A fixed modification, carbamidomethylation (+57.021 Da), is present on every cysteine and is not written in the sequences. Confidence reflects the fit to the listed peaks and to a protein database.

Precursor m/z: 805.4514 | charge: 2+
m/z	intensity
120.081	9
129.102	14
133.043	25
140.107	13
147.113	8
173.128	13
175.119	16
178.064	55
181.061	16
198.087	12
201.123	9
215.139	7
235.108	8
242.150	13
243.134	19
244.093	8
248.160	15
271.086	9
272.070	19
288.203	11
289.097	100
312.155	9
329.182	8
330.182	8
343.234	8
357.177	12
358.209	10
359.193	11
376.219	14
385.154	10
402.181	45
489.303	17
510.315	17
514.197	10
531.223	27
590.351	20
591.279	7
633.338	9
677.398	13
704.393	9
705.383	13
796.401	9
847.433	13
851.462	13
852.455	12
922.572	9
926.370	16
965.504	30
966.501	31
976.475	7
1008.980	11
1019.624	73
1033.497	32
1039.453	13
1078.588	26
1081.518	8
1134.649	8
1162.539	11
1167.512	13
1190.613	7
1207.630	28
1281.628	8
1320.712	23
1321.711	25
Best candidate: FSLQDPPNK[Propionyl]K[Propionyl]PKV (doubtful) or FSLQDPPNK[Propionyl]KPK[Propionyl]V (doubtful)
Neutral mass: 1608.888 Da
Labelled peaks (best match): 343.234 y(3) +PKV, 922.572 y(7), 1019.624 y(8) +P, 510.315 y(8)(2+), 1134.649 y(9) +D, 235.108 b(2) +FS, 591.279 b(5) +LQD, 330.182 b(3)-H2O, 120.081 immonium F

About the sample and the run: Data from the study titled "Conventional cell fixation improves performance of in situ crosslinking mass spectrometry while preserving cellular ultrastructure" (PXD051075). The study's record names Escherichia coli and Homo sapiens. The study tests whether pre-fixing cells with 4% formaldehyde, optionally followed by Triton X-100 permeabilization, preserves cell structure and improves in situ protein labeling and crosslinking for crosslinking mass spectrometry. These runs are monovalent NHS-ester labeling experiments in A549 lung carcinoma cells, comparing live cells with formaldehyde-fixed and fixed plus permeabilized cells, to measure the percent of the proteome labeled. Experimental condition: strain: A549; material: cells; treatment: 4% formaldehyde fixation; dose: 1 mM labeling reagent; time: 30 min labeling; medium: Ham's F-12K with 10% FBS. The proteins had been digested by trypsin. Data were collected with HCD fragmentation on Orbitrap Eclipse.